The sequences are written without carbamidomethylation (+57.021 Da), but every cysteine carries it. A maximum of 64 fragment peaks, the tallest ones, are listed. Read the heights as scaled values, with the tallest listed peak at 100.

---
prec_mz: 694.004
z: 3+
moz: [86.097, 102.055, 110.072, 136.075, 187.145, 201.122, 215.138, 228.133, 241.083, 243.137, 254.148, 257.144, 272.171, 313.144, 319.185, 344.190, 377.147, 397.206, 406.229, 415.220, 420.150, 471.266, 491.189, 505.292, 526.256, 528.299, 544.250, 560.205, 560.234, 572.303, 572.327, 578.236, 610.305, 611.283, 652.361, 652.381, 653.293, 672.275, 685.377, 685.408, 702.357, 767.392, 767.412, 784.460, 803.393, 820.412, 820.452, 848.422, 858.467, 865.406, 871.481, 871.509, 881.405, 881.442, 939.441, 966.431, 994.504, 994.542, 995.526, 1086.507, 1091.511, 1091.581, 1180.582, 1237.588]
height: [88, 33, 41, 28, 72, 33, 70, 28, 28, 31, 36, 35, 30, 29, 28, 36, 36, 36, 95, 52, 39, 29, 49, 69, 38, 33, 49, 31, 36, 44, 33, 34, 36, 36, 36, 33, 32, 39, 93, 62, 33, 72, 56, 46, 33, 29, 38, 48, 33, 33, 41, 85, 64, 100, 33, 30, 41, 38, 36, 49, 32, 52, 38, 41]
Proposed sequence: TLEALEEGGGELNDFVSTAK
Confidence: firm
Alternative assignments: none
Modifications: none | Calculated monoisotopic mass: 2079.0008 Da | Share of listed intensity explained: 38% | Backbone bonds with an ion: 11 of 19 | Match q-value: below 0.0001 | Protein: Protein strawberry notch homolog 1 (SBNO1, A3KN83) | Location: 639-658 | Neutral mass: 2078.990 Da
Annotated peaks: 881.442: y8, 406.229: y4, 86.097: L/I immonium, 187.145: a2, 767.392: y7, 215.138: b2, 505.292: y5, 415.220: b4, 1086.507: b11, 994.504: y9, 1237.588: y12, 1180.582: y11, 397.206: b4-H2O, 610.305: y12-H2O^2, 652.361: y6, 377.147: int. NDF, 102.055: E immonium, 528.299: b5, 201.122: y2-NH3, 939.441: b10-H2O

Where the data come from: This one is from Homo sapiens. Tryptic peptides from 4 µg cell lysate, injected onto 2 m monolithic silica C18 capillary column (100 µm i.d.), 8 h gradient at 500 nL/min, TripleTOF 5600. Experimental condition: material: induced pluripotent stem cells; strain: 32R1-P32. enzyme=trypsin. Run on TripleTOF 5600.